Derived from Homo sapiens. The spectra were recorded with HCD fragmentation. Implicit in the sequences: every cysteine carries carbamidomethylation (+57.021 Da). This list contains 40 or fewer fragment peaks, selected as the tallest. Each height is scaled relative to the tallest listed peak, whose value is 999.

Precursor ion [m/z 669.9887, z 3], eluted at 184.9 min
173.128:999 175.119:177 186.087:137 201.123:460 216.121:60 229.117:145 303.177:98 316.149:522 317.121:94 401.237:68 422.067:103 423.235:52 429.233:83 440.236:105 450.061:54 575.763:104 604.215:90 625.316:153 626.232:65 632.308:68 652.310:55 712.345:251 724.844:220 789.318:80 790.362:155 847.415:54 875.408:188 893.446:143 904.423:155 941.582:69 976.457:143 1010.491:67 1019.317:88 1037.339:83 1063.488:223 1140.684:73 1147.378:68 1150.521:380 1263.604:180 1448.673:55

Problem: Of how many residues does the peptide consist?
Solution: 18 residues in total.

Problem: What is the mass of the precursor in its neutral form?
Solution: Take the m/z, subtract 1.00728, multiply what remains by 3, and you get 2006.944 Da.

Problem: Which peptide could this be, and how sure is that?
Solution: SIDLMGQLSSTYSGQHQR
Reliability: 0.99

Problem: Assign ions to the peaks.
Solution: a2+ (173.13) | y1+ (175.12) | int. GQ (186.09) | b2+ (201.12) | int. ID (229.12) | y2+ (303.18) | b3+ (316.15) | a4+ (401.24) | b4+ (429.23) | y3+ (440.24) | y10++ (575.76) | y5+ (625.32) | y11++ (632.31) | y6+ (712.35) | y13++ (724.84) | y14++ (790.36) | y7+ (875.41) | y16++ (904.42) | y8+ (976.46) | y9+ (1063.49) | y10+ (1150.52) | y11+ (1263.60) | y13+ (1448.67)

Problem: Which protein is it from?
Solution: Integrator complex subunit 5 (INTS5, Q6P9B9), residues 148 to 165.

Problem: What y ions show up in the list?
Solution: y1, y2, y3, y5, y6, y7, y8, y9, y10, y11, y13, y14 and y16.

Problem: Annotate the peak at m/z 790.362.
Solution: m/z 790.362, ion y14++, the last 14 residues (MGQLSSTYSGQHQR), charge 2+.

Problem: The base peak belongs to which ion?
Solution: mz=173.128; ion=a2+; description=the first 2 residues (SI), charge 1+, minus CO